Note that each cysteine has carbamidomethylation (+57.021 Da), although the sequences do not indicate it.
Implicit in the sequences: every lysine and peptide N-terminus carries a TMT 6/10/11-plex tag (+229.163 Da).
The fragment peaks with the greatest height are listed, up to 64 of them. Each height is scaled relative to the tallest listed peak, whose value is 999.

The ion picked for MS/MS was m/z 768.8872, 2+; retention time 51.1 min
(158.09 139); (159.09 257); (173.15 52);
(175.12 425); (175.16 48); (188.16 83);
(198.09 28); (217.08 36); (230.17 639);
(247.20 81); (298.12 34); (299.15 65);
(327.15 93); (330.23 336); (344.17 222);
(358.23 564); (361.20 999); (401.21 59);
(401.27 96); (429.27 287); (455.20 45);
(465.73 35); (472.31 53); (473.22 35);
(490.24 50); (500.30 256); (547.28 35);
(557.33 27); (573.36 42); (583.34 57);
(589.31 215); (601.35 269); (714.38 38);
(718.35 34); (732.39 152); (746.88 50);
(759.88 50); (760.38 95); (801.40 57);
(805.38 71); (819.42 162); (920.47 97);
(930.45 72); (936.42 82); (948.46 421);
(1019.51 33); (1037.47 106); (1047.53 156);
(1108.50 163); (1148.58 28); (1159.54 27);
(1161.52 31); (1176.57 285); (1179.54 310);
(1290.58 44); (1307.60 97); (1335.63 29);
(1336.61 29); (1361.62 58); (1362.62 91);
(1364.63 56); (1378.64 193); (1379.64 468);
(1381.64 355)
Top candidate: QAATMSEVEWR (near certain)
Elemental formula: C63[13C]4H106N17[15N]O21S
Theoretical neutral mass: 1535.7605 Da
Share of listed intensity explained: 77%
Cleavages seen: 10 of 10
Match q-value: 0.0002
Neutral mass: 1535.760 Da
Annotated peaks: 158.09 -> y1-NH3, 159.09 -> imm W, 175.12 -> y1, 217.08 -> internal-SE, 230.17 -> intact tag, 330.23 -> a1, 344.17 -> y2-NH3, 358.23 -> b1, 361.20 -> y2, 401.27 -> a2, 429.27 -> b2, 472.31 -> a3, 473.22 -> y3-NH3, 490.24 -> y3, 500.30 -> b3, 573.36 -> a4, 583.34 -> b4-H2O, 589.31 -> y4, 601.35 -> b4, 714.38 -> b5-H2O, 718.35 -> y5, 732.39 -> b5, 759.88 -> precursor-H2O^2+, 760.38 -> precursor-NH3^2+, 801.40 -> b6-H2O, 805.38 -> y6, 819.42 -> b6, 920.47 -> a7, 930.45 -> b7-H2O, 936.42 -> y7, 948.46 -> b7, 1037.47 -> y8, 1047.53 -> b8, 1108.50 -> y9, 1148.58 -> a9, 1159.54 -> b9-NH3, 1176.57 -> b9, 1179.54 -> y10

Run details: Species listed for the study: Homo sapiens and Mus musculus. Recorded for this sample: method: TMT isobaric labelling, high pH reversed-phase fractionation, nanoLC-MS/MS DDA; fraction: fraction 7. The digestion used trypsin. Fragmentation used: HCD.